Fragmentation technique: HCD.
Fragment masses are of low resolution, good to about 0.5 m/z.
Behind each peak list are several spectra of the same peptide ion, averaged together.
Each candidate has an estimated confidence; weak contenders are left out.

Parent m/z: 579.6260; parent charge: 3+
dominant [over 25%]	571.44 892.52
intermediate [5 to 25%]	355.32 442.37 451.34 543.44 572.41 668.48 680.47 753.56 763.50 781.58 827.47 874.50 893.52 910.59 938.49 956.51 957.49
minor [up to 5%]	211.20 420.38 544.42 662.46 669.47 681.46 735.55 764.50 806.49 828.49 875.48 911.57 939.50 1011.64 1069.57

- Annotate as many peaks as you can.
  571.44 = b5; 892.52 = b8-H2O; 781.58 = b7; 572.41 = b5 isotope; 753.56 = a7; 680.47 = y5; 956.51 = y7; 763.50 = b7-H2O; 543.44 = a5; 668.48 = b6; 827.47 = y6; 910.59 = b8; 893.52 = b8-H2O isotope; 451.34 = y3; 938.49 = y7-H2O; 442.37 = b4; 355.32 = b3; 957.49 = y7 isotope; 681.46 = y5 isotope; 911.57 = b8 isotope; 828.49 = y6 isotope; 669.47 = b6 isotope; 662.46 = y5-H2O; 1069.57 = y8

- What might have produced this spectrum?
  - RVVSEPIEM[+15.9949]TQEFR, 0.99

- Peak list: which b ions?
  b3, b4, b5, b6, b7 and b8.

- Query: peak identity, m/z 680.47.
  Peak m/z 680.47 -> y5: the last 5 residues (TQEFR), charge 1+.